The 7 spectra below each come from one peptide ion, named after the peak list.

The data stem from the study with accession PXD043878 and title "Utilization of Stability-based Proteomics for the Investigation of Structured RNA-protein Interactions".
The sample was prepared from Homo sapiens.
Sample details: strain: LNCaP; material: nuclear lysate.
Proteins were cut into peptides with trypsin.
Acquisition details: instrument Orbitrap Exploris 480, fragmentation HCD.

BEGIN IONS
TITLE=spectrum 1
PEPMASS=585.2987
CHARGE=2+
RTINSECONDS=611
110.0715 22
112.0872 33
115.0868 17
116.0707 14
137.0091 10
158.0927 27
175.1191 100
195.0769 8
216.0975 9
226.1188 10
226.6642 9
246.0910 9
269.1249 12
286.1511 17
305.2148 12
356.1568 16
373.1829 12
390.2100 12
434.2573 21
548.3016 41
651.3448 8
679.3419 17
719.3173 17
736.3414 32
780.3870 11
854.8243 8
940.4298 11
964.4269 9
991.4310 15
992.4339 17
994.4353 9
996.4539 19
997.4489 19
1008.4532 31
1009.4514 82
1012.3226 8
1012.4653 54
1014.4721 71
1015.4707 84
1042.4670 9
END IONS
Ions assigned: imm(R-NH3) = 112.0872 | y1-NH3 = 158.0927 | y1 = 175.1191 | y2-NH3 = 286.1511 | whole tag = 305.2148 | y3-NH3 = 373.1829 | y3 = 390.2100 | b1 = 434.2573 | b2 = 548.3016 | a3 = 651.3448 | b3 = 679.3419 | y6-NH3 = 719.3173 | y6 = 736.3414 | b4 = 780.3870
What it could be:
1. [TMTpro]-ENMTSQR - 99%
PTMs: a TMTpro tag on the N-terminus | Calculated mass: 1168.5831 Da | Explained intensity: 38% | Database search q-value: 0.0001 | Order taken from the database: S5-Q6

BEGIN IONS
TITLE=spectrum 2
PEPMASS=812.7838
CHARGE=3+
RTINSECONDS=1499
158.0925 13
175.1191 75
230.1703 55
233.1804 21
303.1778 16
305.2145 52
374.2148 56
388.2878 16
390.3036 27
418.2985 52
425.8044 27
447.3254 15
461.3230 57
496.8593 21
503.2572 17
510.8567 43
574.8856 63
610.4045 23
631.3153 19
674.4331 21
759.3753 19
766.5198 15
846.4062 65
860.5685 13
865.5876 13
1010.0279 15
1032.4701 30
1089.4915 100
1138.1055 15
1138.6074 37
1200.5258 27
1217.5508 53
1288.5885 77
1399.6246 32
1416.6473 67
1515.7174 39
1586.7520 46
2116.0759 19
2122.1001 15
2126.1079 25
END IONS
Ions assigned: y1-NH3 = 158.0925 | y1 = 175.1191 | y2 = 303.1778 | whole tag = 305.2145 | y3 = 374.2148 | a1 = 390.3036 | b1 = 418.2985 | b2++ = 425.8044 | b3++ = 461.3230 | y4 = 503.2572 | b4++ = 510.8567 | b5++ = 574.8856 | b6++ = 610.4045 | y5 = 631.3153 | b7++ = 674.4331 | y6 = 759.3753 | y7 = 846.4062 | y16++ = 1010.0279 | y9 = 1032.4701 | y10 = 1089.4915 | y11-NH3 = 1200.5258 | y11 = 1217.5508 | y12 = 1288.5885 | y13-NH3 = 1399.6246 | y13 = 1416.6473 | y14 = 1515.7174 | y15 = 1586.7520
What it could be:
1. [TMTpro]-LK[TMTpro]AVQAQGGESQQEAQR - 99%
PTMs: a TMTpro tag on the N-terminus and a TMTpro tag on K2 | Calculated mass: 2435.3378 Da | Explained intensity: 80% | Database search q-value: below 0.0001 | Order taken from the database: G9-E10

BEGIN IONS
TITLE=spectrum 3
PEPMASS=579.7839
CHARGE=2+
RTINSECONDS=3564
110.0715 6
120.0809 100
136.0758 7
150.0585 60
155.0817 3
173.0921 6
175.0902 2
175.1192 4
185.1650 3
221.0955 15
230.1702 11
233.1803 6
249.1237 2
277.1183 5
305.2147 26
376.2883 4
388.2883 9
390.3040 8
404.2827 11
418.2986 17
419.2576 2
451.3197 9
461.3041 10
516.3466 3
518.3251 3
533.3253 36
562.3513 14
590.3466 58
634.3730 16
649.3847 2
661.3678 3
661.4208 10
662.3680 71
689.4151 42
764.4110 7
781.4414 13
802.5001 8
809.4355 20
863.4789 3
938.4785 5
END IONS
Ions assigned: imm(F) = 120.0809 | y1 = 150.0585 | y2 = 221.0955 | EF-CO internal = 249.1237 | EF internal = 277.1183 | whole tag = 305.2147 | a1 = 390.3040 | b1 = 418.2986 | b2 = 533.3253 | a3 = 634.3730 | b3 = 662.3680 | a4 = 781.4414 | b4 = 809.4355 | b5 = 938.4785
What it could be:
1. [TMTpro]-IDEFEAM - 99%
PTMs: a TMTpro tag on the N-terminus | Calculated mass: 1157.5599 Da | Explained intensity: 62% | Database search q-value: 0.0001 | Order taken from the database: none

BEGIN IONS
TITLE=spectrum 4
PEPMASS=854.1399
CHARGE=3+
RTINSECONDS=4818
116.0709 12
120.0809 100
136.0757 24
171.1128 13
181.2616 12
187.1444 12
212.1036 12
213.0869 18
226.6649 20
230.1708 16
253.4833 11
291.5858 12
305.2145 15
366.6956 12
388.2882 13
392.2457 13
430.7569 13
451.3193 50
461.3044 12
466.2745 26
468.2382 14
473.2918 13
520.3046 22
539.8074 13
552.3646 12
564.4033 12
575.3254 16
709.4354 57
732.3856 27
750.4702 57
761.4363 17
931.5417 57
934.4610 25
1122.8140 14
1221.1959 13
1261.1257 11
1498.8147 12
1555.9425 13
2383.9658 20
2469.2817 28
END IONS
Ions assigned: imm(F) = 120.0809 | whole tag = 305.2145 | y1 = 451.3193 | y2 = 552.3646 | y4 = 750.4702 | b4 = 761.4363 | b6 = 931.5417
What it could be:
1. [TMTpro]-VIEDVAFACALTSSVPTTK[TMTpro] - 90%
PTMs: a TMTpro tag on the N-terminus and a TMTpro tag on K19 | Calculated mass: 2559.4115 Da | Explained intensity: 36% | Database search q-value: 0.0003 | Order taken from the database: V1-D4, V5-A6, F7-V15, P16-T17

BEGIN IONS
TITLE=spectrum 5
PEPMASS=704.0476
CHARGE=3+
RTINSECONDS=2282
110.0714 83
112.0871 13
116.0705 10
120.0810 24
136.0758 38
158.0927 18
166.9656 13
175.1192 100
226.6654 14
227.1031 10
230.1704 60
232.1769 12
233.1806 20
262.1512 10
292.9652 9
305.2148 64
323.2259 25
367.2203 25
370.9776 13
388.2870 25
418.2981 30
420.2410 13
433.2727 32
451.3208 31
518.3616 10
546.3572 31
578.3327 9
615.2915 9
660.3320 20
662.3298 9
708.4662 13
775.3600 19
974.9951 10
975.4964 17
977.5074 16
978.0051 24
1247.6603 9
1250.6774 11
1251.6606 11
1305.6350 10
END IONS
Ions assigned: imm(R-NH3) = 112.0871 | y1-NH3 = 158.0927 | y1 = 175.1192 | y2 = 262.1512 | whole tag = 305.2148 | y6++ = 367.2203 | b1 = 433.2727 | a2 = 518.3616 | b2 = 546.3572
What it could be:
1. [TMTpro]-QILETMQNDRTTISR - 90%
PTMs: a TMTpro tag on the N-terminus | Calculated mass: 2109.1173 Da | Explained intensity: 33% | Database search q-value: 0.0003 | Order taken from the database: L3-D9, R10-I13

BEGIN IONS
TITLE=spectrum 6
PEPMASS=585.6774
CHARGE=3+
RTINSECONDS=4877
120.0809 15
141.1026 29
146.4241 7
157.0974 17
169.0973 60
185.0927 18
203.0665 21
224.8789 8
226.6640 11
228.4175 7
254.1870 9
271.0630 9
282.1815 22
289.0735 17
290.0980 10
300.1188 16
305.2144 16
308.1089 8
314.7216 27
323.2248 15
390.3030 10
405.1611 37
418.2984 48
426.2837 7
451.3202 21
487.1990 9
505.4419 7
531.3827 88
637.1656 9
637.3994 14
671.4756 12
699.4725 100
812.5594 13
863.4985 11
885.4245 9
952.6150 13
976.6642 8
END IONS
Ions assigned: PA-CO internal = 141.1026 | PS-CO internal = 157.0974 | PA internal = 169.0973 | PS internal = 185.0927 | y2-H2O = 203.0665 | LPA internal = 282.1815 | y3-H2O = 290.0980 | PSD internal = 300.1188 | whole tag = 305.2144 | y3 = 308.1089 | a1 = 390.3030 | y4 = 405.1611 | b1 = 418.2984 | b2 = 531.3827 | a4 = 671.4756 | b4 = 699.4725 | b5 = 812.5594 | b7-H2O = 952.6150
What it could be:
1. [TMTpro]-LLPALASVPALPSDS - 90%
PTMs: a TMTpro tag on the N-terminus | Calculated mass: 1754.0150 Da | Explained intensity: 71% | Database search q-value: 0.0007 | Order taken from the database: P3-A4, A6-L11, S13-S15

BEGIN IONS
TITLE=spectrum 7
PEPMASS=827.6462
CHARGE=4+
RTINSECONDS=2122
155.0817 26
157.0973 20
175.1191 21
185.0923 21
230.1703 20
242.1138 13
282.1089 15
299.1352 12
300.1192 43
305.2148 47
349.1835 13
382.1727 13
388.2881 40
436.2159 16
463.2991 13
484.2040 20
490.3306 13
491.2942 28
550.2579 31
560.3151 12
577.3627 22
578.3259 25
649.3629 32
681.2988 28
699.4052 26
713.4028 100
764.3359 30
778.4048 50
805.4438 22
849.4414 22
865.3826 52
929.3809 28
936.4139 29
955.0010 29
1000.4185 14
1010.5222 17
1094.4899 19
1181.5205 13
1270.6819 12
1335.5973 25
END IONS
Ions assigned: PG internal = 155.0817 | PS-CO internal = 157.0973 | y1 = 175.1191 | PS internal = 185.0923 | PGS internal = 242.1138 | PSD-H2O internal = 282.1089 | PGSG internal = 299.1352 | PSD internal = 300.1192 | whole tag = 305.2148 | y3 = 349.1835 | y4 = 436.2159 | a1 = 463.2991 | PSPSD internal = 484.2040 | GK[TMTpro] internal = 490.3306 | b1 = 491.2942 | y5 = 550.2579 | b2-H2O = 560.3151 | SGK[TMTpro] internal = 577.3627 | b2 = 578.3259 | b3 = 649.3629 | y6 = 681.2988 | b8++ = 713.4028 | y7-CH4SO = 764.3359 | b4 = 778.4048 | b10++ = 805.4438 | b5 = 849.4414 | y8-CH4SO = 865.3826 | y8 = 929.3809 | y9-CH4SO = 936.4139 | b13++ = 955.0010 | y9 = 1000.4185 | y11-CH4SO = 1094.4899 | y12-CH4SO = 1181.5205 | y14-CH4SO = 1335.5973
What it could be:
1. [TMTpro]-WSAEASGK[TMTpro]PSPSDPGSGTATM[Oxidation]MNSSSR - 90%
2. [TMTpro]-WSAEASGK[TMTpro]PSPSDPGSGTATMM[Oxidation]NSSSR - 5%
Positional isomers that this scan does not fully resolve.
PTMs: a TMTpro tag on the N-terminus, a TMTpro tag on K8 and oxidation on M21 | Calculated mass: 3306.5742 Da | Explained intensity: 88% | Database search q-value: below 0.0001 | Order taken from the database: S6-K8, P9-S10, P11-D13, P14-T18, T20-M21